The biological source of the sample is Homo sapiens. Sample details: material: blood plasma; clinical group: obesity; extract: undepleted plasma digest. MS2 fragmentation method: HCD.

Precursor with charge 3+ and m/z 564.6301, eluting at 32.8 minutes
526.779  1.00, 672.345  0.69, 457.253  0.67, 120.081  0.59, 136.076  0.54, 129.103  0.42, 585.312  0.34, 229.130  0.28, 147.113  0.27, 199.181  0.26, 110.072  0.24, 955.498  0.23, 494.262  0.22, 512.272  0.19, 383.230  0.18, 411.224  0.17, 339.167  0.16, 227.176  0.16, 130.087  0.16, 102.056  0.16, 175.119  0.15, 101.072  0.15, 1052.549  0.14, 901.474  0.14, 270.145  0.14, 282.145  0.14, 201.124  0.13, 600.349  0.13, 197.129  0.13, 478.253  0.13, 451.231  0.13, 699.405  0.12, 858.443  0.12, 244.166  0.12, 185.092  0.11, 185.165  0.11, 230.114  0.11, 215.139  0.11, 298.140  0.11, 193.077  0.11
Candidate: [Gln->pyro-Glu]-QSVLTQPPSVSGAPGQR (confidence 0.99)
Chemical formula: C72H118N22O25; Theoretical neutral mass: 1690.8638 Da; Share of listed intensity explained: 58%; Precursor neutral mass: 1690.868 Da
Fragment assignments:
175.119: y1
457.253: y4
229.130: y4(2+)
585.312: y6
672.345: y7
858.443: y9
955.498: y10
478.253: y10(2+)
1052.549: y11
526.779: y11(2+)
298.140: b3
411.224: b4
512.272: b5
494.262: b5-18
270.145: a3
383.230: a4
185.092: PS internal
197.129: LT-18 internal
215.139: LT internal
230.114: TQ internal
282.145: PPS internal
101.072: imm. Q